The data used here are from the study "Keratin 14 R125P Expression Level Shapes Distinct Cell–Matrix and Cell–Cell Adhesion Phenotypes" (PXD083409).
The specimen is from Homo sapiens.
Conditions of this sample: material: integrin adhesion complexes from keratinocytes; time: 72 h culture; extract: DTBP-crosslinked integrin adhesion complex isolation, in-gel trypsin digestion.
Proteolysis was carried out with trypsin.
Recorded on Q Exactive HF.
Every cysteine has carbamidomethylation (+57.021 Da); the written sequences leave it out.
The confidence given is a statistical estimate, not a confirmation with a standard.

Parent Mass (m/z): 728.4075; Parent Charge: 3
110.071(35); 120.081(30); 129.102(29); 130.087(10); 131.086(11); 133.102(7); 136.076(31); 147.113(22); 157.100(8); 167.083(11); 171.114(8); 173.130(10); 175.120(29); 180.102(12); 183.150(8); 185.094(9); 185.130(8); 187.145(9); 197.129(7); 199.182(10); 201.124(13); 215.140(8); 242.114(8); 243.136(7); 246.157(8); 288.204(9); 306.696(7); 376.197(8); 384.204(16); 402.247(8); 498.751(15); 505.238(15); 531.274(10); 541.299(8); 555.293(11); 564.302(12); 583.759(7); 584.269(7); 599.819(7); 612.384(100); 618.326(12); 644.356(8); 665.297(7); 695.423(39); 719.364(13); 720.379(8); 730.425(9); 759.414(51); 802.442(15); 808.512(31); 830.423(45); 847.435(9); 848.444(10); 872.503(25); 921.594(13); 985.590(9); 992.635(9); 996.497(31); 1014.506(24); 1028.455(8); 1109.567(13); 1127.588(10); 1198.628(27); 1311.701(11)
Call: FVHFIDAPSLALIM(ox)PIVQR
Confidence: almost certain
PTMs: oxidation on M14
Chemical formula: C103H163N25O25S
Explained intensity: 61%
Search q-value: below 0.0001
Protein: Stalled ribosome sensor GCN1 (GCN1, Q92616)
Residues: 1604-1622
Organism: Homo sapiens
Fragment matches:
H immonium	110.071
F immonium	120.081
PS-H2O internal	167.083
SL-CO internal	173.130
y1	175.120
PS internal	185.094
LA internal	185.130
SL internal	201.124
y5^2	306.696
b3	384.204
y3	402.247
b9-H2O^2	498.751
b4	531.274
b10-H2O^2	555.293
b10^2	564.302
b11^2	599.819
y5	612.384
b5	644.356
y6-CH4SO	695.423
y6	759.414
b7	830.423
y7	872.503
y8-CH4SO	921.594
y8	985.590
b9-H2O	996.497
b9	1014.506
b10	1127.588
b11	1198.628
b12	1311.701